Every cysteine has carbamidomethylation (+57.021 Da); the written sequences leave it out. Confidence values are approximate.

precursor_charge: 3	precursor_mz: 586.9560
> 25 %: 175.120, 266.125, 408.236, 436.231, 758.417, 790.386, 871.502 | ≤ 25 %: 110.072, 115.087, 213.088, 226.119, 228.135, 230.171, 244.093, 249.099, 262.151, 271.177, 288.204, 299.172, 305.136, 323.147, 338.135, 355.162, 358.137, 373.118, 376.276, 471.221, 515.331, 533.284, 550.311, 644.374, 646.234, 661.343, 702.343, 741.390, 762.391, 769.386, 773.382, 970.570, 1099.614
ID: unassigned
Measured neutral mass: 1757.846 Da

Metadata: Sample species: Mus musculus.